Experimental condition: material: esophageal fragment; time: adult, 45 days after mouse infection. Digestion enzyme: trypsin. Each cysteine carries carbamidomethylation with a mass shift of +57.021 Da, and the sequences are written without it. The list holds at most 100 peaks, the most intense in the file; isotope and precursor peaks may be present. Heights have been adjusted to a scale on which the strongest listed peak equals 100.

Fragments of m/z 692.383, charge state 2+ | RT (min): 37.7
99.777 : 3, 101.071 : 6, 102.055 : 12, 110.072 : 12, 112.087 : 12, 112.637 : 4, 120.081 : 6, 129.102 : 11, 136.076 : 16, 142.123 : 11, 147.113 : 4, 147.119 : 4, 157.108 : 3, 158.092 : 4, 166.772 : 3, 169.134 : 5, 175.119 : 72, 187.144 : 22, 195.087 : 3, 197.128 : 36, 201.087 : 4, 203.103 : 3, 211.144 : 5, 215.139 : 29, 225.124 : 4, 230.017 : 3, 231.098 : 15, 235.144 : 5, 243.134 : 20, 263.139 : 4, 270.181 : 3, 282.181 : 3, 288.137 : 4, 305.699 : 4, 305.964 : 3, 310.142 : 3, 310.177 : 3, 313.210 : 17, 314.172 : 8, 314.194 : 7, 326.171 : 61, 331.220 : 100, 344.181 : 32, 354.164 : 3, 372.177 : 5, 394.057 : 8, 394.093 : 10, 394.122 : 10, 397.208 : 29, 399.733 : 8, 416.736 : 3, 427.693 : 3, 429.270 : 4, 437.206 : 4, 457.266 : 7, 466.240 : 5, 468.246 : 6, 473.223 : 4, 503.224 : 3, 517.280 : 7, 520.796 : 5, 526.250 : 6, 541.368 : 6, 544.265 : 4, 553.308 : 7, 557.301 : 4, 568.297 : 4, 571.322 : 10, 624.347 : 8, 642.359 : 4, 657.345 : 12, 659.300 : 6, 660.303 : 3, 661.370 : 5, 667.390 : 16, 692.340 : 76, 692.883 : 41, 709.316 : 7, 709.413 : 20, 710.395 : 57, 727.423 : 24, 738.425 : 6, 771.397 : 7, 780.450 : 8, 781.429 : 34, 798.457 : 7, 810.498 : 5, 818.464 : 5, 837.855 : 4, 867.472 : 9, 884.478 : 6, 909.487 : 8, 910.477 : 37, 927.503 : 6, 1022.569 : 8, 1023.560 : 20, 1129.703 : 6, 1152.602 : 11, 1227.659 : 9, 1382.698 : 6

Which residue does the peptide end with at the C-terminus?
The residue is arginine (R).

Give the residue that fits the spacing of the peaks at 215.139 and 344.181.
Peak-to-peak difference 129.042; matches glutamate (E), residue mass 129.043.

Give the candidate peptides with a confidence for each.
LTELEAPLADRR, 99%

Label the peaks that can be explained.
102.055 is immonium E; 112.087 is immonium R-NH3; 157.108 is y1-H2O; 158.092 is y1-NH3; 175.119 is y1; 187.144 is a2; 197.128 is b2-H2O; 201.087 is int(EA); 203.103 is int(TE-CO); 211.144 is int(PL); 215.139 is b2; 225.124 is int(EL-H2O); 231.098 is int(TE); 243.134 is int(EL); 282.181 is int(APL); 313.210 is y2-H2O; 314.172 is int(LEA); 314.194 is y2-NH3; 326.171 is b3-H2O; 331.220 is y2; 344.181 is b3; 354.164 is int(ELE-H2O); 372.177 is int(ELE); 397.208 is int(PLAD); 399.733 is y7^2; 429.270 is a4; 457.266 is b4; 473.223 is int(TELE); 517.280 is y4; 520.796 is y9^2; 553.308 is int(PLADR); 568.297 is b5-H2O; 657.345 is b6; 709.413 is y6-H2O; 710.395 is y6-NH3; 727.423 is y6; 780.450 is y7-H2O; 781.429 is y7-NH3; 798.457 is y7; 909.487 is y8-H2O; 910.477 is y8-NH3; 927.503 is y8; 1022.569 is y9-H2O; 1023.560 is y9-NH3; 1152.602 is y10-NH3

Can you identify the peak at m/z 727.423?
m/z 727.423 = y6; the last 6 residues (PLADRR), charge 1+.